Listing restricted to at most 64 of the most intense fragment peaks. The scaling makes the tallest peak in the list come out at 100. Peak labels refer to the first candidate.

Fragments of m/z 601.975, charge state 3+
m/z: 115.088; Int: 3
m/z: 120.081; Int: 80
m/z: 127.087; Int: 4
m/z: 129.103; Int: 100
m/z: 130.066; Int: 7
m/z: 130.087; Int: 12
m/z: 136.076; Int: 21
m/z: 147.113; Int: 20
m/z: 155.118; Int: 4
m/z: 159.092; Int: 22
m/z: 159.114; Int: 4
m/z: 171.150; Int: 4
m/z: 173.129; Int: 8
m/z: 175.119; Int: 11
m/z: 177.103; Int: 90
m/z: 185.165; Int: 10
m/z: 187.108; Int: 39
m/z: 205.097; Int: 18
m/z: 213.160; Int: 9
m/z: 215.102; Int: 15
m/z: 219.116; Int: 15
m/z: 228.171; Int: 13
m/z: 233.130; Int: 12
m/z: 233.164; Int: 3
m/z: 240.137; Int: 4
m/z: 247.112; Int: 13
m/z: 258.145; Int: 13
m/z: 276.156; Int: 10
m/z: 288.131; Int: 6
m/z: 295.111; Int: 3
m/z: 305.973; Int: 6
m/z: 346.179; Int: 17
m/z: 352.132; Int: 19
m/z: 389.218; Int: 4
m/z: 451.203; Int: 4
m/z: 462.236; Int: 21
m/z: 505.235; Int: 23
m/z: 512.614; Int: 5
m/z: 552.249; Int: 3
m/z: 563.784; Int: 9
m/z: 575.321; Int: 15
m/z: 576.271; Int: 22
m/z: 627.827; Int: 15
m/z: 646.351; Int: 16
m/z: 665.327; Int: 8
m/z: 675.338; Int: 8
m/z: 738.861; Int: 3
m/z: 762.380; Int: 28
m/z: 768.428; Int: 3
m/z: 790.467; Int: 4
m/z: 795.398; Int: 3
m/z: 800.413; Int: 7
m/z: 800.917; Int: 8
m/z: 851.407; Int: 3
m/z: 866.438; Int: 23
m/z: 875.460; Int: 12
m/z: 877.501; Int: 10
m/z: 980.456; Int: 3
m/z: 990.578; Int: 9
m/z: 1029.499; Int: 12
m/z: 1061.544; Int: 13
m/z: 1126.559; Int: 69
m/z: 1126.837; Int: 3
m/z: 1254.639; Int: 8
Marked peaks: 147.113: y1, 276.156: y2, 462.236: y3, 575.321: y4, 646.351: y5, 866.438: y7, 1029.499: y8, 1126.559: y9, 563.784: y9^2, 1254.639: y10, 627.827: y10^2, 800.413: y13^2, 205.097: b2, 352.132: b3, 451.203: b4, 129.103: y1-H2O, 130.087: y1-NH3, 258.145: y2-H2O, 130.066: y2-NH3^2, 177.103: a2, 219.116: int M[+15.9949]V-CO, 228.171: int VK, 247.112: int M[+15.9949]V, 295.111: int FM[+15.9949], 346.179: int M[+15.9949]VV, 389.218: int KPY, 665.327: int PYGYAL, 120.081: imm(F), 136.076: imm(Y), 159.092: imm(W), 800.917: y13^2 iso1
Best candidate: GFM[+15.9949]VVKPYGYALWEK
Match confidence: 99%
Modified residues: oxidation on M3
Formula: C88H126N18O21S
Calculated mass: 1802.9066 Da
Matched intensity: 70%
Bond coverage: 12 of 14
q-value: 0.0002
Protein: Proline--tRNA ligase 2 (proS2, Q18CD7)
Position in protein: 40-54
Order not shown by the fragments: G1-F2, G9-Y10
Probably co-isolated: DVIGDDKWLSVAGTGDR [z=3] - 175.119: y1, 215.102: b2, 505.235: y5, 576.271: y6, 675.338: y7, 875.460: y9

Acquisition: Taxon: Clostridioides difficile 630. Experimental condition: strain: 630; material: spores; extract: total spore proteins, urea 8 M. Proteolytic enzyme: trypsin. Run on Q Exactive HF, fragmented with HCD.